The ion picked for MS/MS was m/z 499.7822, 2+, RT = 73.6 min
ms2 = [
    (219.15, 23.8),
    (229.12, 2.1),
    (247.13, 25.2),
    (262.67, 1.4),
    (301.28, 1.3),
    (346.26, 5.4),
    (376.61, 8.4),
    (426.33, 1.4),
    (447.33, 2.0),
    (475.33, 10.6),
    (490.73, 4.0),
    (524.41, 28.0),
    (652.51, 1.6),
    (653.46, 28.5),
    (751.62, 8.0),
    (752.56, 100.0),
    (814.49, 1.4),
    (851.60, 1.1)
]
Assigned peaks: 524.41 is y4 | 653.46 is y5 | 752.56 is y6 | 376.61 is y6++ | 247.13 is b2 | 346.26 is b3 | 475.33 is b4 | 814.49 is b7 | 229.12 is b2-H2O | 219.15 is a2 | 490.73 is parent-H2O++
Proposed peptide: FVVEPLER[+10.0083] - 99%
PTMs: a heavy SILAC label on R8 | Formula: C40[13C]6H73N7[15N]4O13 | Backbone bonds with an ion: 4 of 7 | Source protein: DNA-directed RNA polymerase subunit alpha (rpoA, A6QJ66) | Position in protein: 23-30 | Species: Staphylococcus aureus | Observed mass: 997.550 Da

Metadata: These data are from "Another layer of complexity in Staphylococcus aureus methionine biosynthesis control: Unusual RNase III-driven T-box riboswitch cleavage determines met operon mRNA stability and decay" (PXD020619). Sample: Staphylococcus aureus subsp. aureus str. Newman. Digestion protease: trypsin. Fragment ions were generated by CID. Fragments were measured at unit resolution, so match them within 0.5 m/z.